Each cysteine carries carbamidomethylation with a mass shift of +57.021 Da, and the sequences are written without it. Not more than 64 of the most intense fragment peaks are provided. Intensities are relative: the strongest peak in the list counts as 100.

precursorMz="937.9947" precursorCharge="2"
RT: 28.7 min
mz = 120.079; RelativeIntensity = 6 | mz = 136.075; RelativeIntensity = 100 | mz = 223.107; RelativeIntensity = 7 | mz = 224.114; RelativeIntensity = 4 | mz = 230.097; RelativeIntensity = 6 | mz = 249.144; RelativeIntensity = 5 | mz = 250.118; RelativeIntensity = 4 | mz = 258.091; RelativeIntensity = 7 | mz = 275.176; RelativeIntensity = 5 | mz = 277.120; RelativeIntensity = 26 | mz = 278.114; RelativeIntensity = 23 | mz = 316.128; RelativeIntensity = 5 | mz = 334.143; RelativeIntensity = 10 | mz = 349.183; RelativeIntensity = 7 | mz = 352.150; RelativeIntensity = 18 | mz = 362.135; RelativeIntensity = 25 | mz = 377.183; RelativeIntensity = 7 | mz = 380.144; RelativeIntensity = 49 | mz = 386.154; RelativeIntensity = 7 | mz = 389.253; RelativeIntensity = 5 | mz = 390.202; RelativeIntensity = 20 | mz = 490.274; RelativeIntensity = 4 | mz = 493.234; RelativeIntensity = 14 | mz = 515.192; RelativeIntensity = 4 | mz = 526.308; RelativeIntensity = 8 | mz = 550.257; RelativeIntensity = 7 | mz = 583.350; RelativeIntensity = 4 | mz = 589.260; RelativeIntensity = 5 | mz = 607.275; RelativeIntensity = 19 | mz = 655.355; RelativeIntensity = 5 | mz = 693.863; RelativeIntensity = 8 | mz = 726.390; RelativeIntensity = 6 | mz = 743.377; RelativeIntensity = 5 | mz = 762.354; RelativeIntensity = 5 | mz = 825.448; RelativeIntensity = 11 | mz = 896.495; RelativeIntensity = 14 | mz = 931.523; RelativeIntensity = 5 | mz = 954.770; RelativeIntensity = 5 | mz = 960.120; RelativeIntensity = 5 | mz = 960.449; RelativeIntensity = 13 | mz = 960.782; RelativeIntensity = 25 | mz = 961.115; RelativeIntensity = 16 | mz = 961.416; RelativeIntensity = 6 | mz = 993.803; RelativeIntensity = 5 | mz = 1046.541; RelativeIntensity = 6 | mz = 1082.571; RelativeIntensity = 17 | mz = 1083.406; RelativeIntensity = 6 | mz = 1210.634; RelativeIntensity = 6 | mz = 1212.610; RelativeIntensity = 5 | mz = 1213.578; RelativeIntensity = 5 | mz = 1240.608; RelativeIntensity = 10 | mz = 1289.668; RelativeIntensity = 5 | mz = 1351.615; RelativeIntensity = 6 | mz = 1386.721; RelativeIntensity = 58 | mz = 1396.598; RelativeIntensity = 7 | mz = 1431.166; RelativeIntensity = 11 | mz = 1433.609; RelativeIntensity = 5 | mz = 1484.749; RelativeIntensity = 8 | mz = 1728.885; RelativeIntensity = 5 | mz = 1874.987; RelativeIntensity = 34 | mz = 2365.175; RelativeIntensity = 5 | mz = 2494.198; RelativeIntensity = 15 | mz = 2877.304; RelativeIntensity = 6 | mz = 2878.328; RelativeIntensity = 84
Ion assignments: Imm-F 120.079, Imm-Y 136.075, b2 277.120, b3 390.202, y11++ 693.863, y7 931.523, y8 1046.541, y10 1289.668, y11 1386.721, b14 1728.885, prec 1874.987
Best candidate: FEIVPDKDGKYWHIK
ID confidence: high
Molecular formula: C90H131N21O23 | Error: +1.2 ppm | Explained intensity: 32% | Bonds covered: 7 of 14 | Observed mass: 1873.975 Da

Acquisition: Species of origin: Cucumis melo var. momordica. The study characterises the proteome of extracellular vesicles isolated from melon phloem sap and asks how it changes in response to aphid infestation. Vesicle samples from aphid-infested and non-infested plants were analysed; each run holds two pooled samples, with two runs per condition. Experimental condition: material: phloem sap extracellular vesicles. Digested with trypsin. Instrument = TripleTOF 5600.